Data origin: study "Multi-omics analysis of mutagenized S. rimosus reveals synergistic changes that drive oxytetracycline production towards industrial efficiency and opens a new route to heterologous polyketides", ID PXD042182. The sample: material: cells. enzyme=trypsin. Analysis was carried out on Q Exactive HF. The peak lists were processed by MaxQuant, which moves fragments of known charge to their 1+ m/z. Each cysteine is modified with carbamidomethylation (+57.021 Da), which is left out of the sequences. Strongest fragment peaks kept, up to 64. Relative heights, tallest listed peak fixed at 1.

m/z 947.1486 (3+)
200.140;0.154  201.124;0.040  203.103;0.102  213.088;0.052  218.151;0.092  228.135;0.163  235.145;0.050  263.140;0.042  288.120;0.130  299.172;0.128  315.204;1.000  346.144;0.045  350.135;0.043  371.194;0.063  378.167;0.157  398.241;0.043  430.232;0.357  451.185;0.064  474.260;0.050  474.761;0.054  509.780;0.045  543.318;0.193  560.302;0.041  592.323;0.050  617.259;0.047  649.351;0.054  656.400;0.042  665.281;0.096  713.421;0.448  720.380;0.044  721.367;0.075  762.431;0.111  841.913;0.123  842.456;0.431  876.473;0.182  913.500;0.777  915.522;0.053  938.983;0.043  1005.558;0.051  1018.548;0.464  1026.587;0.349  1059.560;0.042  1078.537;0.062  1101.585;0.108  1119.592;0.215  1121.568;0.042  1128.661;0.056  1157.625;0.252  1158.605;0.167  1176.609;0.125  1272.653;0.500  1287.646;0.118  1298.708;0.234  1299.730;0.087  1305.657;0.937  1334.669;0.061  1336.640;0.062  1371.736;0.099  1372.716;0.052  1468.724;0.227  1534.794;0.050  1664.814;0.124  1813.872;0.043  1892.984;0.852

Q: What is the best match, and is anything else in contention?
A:
#1 NLAVGHGLNAATGEYVDMIAEGIIDPAK: 99%

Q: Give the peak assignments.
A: 218.151 [y2+], 315.204 [y3+], 430.232 [y4+], 543.318 [y5+], 656.400 [y6+], 713.421 [y7+], 842.456 [y8+], 913.500 [y9+], 1026.587 [y10+], 1157.625 [y11+], 1272.653 [y12+], 1371.736 [y13+], 1534.794 [y14+], 228.135 [b2+], 299.172 [b3+], 398.241 [b4+], 592.323 [b6+], 649.351 [b7+], 762.431 [b8+], 876.473 [b9+], 474.260 [b10++], 1018.548 [b11+], 509.780 [b11++], 1119.592 [b12+], 560.302 [b12++], 1176.609 [b13+], 1305.657 [b14+], 1468.724 [b15+], 841.913 [b17++], 1813.872 [b18+], 201.124 [y2-NH3+], 1101.585 [b12-H2O+], 1158.605 [b13-H2O+], 1287.646 [b14-H2O+], 1664.814 [b17-H2O+], 200.140 [a2+], 213.088 [int(DP)], 235.145 [int(YV-CO)], 263.140 [int(YV)], 288.120 [int(TGE)], 346.144 [int(VDM)], 350.135 [int(GEY)], 371.194 [int(IAEG)], 378.167 [int(YVD)], 451.185 [int(TGEY)], 474.761 [b10++ 13C]

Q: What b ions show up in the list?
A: b2, b3, b4, b6, b7, b8, b9, b10, b11, b12, b13, b14, b15, b17 and b18.

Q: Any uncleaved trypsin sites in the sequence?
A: None present.

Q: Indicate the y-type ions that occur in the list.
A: y2, y3, y4, y5, y6, y7, y8, y9, y10, y11, y12, y13 and y14.